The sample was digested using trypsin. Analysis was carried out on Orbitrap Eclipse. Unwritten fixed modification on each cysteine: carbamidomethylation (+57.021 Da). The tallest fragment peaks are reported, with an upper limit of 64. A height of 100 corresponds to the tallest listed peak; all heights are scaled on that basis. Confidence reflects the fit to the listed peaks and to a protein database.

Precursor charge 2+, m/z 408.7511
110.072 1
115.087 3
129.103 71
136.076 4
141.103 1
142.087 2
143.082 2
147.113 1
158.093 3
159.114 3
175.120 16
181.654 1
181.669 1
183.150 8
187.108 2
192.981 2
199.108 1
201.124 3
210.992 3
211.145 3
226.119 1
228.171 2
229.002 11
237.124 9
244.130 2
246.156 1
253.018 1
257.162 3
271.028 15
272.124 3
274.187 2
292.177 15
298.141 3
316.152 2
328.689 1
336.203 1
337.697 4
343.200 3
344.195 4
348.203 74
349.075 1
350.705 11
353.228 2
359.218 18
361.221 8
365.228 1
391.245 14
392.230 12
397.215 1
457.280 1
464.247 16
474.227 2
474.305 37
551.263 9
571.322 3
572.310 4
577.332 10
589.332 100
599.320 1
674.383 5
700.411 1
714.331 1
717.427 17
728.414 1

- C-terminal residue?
  It is arginine (R).

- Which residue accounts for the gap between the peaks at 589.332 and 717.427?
  Here the gap is 128.095, a match for lysine (K) with its residue mass of 128.095.

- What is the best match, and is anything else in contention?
  VKDLSVR
P(correct): 99%

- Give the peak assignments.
  * 589.332 = y(5)
* 474.305 = y(4)
* 359.218 = y(6)²⁺
* 717.427 = y(6)
* 175.120 = y(1)
* 350.705 = y(6)-NH3²⁺
* 361.221 = y(3)
* 344.195 = y(3)-NH3
* 572.310 = y(5)-NH3
* 158.093 = y(1)-NH3
* 298.141 = internal DLS-H2O
* 343.200 = b(3)
* 159.114 = internal SV-CO
* 211.145 = b(2)-NH3
* 257.162 = y(2)-NH3
* 201.124 = internal LS
* 571.322 = y(5)-H2O
* 316.152 = internal DLS
* 228.171 = b(2)
* 244.130 = internal KD
* 274.187 = y(2)
* 187.108 = internal SV
* 457.280 = y(4)-NH3

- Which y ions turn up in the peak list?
  y1, y2, y3, y4, y5 and y6.

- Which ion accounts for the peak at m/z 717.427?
  The signal at m/z 717.427 corresponds to y(6), namely the last 6 residues (KDLSVR), charge 1+.

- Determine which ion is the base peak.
  mz=589.332; ion=y(5); description=the last 5 residues (DLSVR), charge 1+

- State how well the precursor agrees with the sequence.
  The calculated value is m/z 408.7505, and the resulting error is +1.4 ppm.